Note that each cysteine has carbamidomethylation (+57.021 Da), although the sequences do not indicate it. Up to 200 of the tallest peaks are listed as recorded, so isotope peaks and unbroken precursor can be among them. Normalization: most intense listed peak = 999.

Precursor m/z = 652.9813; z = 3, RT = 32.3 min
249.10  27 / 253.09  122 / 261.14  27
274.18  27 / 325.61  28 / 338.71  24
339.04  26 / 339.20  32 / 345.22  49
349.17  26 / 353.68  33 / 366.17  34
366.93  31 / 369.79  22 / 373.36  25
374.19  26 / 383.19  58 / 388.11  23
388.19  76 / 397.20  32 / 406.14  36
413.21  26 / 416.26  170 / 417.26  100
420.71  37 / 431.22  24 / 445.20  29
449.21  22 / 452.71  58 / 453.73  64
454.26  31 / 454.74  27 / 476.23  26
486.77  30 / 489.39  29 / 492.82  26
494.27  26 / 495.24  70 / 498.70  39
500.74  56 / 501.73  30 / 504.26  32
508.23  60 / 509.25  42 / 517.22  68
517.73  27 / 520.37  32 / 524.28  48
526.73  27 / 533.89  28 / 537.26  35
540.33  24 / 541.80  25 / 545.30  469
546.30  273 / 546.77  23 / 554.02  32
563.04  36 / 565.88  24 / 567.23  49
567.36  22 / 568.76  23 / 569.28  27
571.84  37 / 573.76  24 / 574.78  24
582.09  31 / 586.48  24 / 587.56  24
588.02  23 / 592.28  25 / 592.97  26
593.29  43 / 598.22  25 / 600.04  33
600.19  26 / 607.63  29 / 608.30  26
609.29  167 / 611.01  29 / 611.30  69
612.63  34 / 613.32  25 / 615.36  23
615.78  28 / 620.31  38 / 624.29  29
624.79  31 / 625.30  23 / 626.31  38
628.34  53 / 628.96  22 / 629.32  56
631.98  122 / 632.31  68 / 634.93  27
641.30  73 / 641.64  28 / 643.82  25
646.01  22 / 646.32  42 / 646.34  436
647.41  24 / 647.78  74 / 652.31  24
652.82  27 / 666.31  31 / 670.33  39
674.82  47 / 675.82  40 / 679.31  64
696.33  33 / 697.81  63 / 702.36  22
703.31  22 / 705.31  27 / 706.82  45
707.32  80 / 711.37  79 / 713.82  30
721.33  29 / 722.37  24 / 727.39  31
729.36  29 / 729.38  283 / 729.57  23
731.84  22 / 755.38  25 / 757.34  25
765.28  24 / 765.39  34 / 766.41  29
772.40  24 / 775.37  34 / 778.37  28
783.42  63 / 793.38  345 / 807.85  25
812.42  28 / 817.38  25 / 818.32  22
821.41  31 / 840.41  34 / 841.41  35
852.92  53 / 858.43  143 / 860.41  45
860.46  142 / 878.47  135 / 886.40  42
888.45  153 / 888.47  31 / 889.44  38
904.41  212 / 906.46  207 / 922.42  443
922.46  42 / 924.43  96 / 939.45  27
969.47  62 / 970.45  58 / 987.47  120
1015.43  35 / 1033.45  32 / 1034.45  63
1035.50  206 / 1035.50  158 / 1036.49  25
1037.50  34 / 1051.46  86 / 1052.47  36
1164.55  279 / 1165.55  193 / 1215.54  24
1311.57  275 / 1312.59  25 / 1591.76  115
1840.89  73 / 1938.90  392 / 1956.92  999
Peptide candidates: {"DHIKDPSLEEM[Oxidation]TEAAVR": 0.99}
Cleavages seen: 14 of 16; Protein: alkaline phosphatase (LOC516378, E1BJE3); Location: 300-316; Taxon: Bos taurus; Neutral mass: 1955.922 Da; Order not fixed by the main ion series: D1-H2, V16-R17
Assignments: b(2) at 253.09, y(2) at 274.18, y(3) at 345.22, b(6)²⁺ at 353.68, b(3) at 366.17, b(7)-H2O²⁺ at 388.19, y(4) at 416.26, y(4) iso1 at 417.26, y(8)-H2O²⁺ at 452.71, b(8)²⁺ at 453.73, internal-IKDP at 454.26, b(4) at 494.27, b(9)-H2O²⁺ at 509.25, y(9)-H2O²⁺ at 517.22, y(5) at 545.30, y(5) iso1 at 546.30, b(10)-H2O²⁺ at 573.76, b(5) at 609.29, y(6)-H2O at 628.34, y(6)-NH3 at 629.32, y(6) at 646.34, b(11)-NH3²⁺ at 647.78, y(12)-NH3²⁺ at 666.31, y(12)²⁺ at 674.82, b(12)-H2O²⁺ at 697.81, b(12)²⁺ at 706.82, y(7)-CH4SO at 729.38, b(7)-H2O at 775.37, b(7) at 793.38, y(15)²⁺ at 852.92, y(8)-CH4SO at 858.43, a(8) at 878.47, b(8)-H2O at 888.45, y(8)-H2O at 904.41, b(8) at 906.46, y(8) at 922.42, y(9)-CH4SO at 987.47, y(9)-H2O at 1033.45, y(9)-NH3 at 1034.45, b(9) at 1035.50, y(9) at 1051.46, y(9) iso1 at 1052.47, b(10) at 1164.55, b(10) iso1 at 1165.55, b(11) at 1311.57, y(14) at 1591.76, parent at 1956.92

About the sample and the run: The analysed material came from Bos taurus. Protein cleavage by trypsin. Data were collected on timsTOF.